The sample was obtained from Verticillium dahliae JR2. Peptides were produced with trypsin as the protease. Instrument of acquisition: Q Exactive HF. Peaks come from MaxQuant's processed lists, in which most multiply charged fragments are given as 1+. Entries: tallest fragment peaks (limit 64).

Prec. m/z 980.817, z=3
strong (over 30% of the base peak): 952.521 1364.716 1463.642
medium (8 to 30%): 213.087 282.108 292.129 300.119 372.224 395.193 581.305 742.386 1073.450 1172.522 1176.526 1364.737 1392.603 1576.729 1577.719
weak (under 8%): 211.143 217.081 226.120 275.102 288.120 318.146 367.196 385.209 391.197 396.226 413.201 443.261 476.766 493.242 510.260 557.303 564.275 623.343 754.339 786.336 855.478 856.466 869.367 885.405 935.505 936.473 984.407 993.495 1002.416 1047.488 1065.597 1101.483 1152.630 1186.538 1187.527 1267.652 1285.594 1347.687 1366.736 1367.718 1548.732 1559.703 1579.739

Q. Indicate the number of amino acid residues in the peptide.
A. Residues: 27.

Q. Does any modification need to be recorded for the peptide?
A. No, none to report.

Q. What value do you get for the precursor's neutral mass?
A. A neutral mass of 2939.429 Da follows from (m/z − 1.00728) × 3.

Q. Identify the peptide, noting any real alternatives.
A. YQVGFDSHLESEAIPDSLPIGQNAPQK
Confidence: near certain, 99%

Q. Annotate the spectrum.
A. int. IP = 211.143, int. PD = 213.087, int. ES = 217.081, int. PQ = 226.120, b2-NH3 = 275.102, int. PDS-H2O = 282.108, int. SEA = 288.120, b2 = 292.129, int. PDS = 300.119, y3 = 372.224, b3 = 391.197, int. PIGQ = 396.226, int. IPDS = 413.201, y4 = 443.261, y9++ = 476.766, y5 = 557.303, int. PIGQNA = 581.305, int. PDSLPI = 623.343, y7 = 742.386, y9 = 952.521, b9 = 1047.488, y10 = 1065.597, y11 = 1152.630, b10 = 1176.526, y12 = 1267.652, y13-NH3 = 1347.687, y13 = 1364.716, b12 = 1392.603, b13 = 1463.642, a14 = 1548.732, b14-NH3 = 1559.703, b14 = 1576.729, b14 isotope = 1577.719

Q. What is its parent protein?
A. homogentisate 1,2-dioxygenase (BJF96_g32, A0AA44WT25), residues 14 to 40 (not unique: other genes encoding it, 1).

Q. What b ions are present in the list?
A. b2, b3, b9, b10, b12, b13 and b14.

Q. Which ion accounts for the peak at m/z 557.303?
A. The peak at m/z 557.303 is assigned to y5, which represents the last 5 residues (NAPQK), charge 1+.

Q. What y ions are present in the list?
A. y3, y4, y5, y7, y9, y10, y11, y12 and y13.